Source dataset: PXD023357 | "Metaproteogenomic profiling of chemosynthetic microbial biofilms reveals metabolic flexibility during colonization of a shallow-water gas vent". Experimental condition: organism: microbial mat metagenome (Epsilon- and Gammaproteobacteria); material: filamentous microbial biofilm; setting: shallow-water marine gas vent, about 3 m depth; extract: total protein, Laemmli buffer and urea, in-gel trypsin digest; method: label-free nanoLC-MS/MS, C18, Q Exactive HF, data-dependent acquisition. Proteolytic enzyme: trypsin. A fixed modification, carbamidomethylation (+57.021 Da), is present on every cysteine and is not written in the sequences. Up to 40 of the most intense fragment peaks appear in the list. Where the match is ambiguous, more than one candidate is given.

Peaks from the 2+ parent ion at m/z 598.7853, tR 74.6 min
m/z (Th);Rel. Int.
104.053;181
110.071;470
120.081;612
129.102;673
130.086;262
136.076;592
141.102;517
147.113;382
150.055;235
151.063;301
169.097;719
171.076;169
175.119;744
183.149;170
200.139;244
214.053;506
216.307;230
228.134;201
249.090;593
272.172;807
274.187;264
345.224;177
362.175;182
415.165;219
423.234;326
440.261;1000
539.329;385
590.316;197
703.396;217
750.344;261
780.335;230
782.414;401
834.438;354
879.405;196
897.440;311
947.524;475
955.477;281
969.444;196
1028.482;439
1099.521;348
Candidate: PAMDNEVPPAR, 90%
PTMs: none
Monoisotopic mass: 1195.5656 Da
Mass error: -7.9 ppm
Neutral mass: 1195.556 Da
Fragment annotation: immonium M = 104.053 | a2 = 141.102 | b2 = 169.097 | y1 = 175.119 | b4 = 415.165 | y4-NH3 = 423.234 | y4 = 440.261 | y5 = 539.329 | y7 = 782.414 | y8 = 897.440 | y9 = 1028.482 | y10 = 1099.521